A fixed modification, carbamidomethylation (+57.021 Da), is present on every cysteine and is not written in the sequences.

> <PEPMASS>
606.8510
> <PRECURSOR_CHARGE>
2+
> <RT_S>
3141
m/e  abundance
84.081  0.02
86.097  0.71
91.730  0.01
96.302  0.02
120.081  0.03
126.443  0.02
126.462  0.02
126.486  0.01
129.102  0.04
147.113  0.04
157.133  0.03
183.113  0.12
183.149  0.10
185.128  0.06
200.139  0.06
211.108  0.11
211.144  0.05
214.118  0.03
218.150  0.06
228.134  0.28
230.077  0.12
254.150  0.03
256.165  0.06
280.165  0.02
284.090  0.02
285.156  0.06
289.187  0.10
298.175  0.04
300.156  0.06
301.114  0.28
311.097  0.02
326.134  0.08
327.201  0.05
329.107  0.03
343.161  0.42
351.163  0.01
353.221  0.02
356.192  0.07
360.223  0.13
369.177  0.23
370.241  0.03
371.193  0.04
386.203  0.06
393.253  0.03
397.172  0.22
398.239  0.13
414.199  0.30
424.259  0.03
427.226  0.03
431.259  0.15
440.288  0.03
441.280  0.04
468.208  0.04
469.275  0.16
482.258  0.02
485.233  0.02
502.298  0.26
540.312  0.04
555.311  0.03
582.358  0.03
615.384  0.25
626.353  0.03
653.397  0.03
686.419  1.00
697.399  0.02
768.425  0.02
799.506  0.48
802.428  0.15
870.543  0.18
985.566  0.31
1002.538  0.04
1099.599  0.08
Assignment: LNDAIALAAAAAK
Conf.: 99%
Modifications: none
Molecular formula: C53H93N15O17
Share of listed intensity explained: 76%
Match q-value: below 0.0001
From protein: Uncharacterized protein (SMACR_08074, A0A8S8ZPF5)
Measured neutral mass: 1211.687 Da
Annotated peaks: immonium K-NH3 at 84.081, immonium L/I at 86.097, y1-H2O at 129.102, y1 at 147.113, AI-CO internal at 157.133, AI internal at 185.128, a2 at 200.139, b2-NH3 at 211.108, AAA internal at 214.118, y2 at 218.150, b2 at 228.134, ND internal at 230.077, AIA internal at 256.165, AAAA internal at 285.156, y3 at 289.187, DAI internal at 300.156, NDA internal at 301.114, b3-NH3 at 326.134, ALAA internal at 327.201, b3 at 343.161, y4 at 360.223, DAIA internal at 371.193, a4 at 386.203, b4-NH3 at 397.172, b4 at 414.199, y5 at 431.259, y6 at 502.298, y7 at 615.384, y8 at 686.419, y9 at 799.506, y10 at 870.543, y11 at 985.566

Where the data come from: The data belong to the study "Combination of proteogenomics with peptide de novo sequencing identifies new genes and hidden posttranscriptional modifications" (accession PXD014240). Organism: Sordaria macrospora. The enzyme used for digestion was trypsin.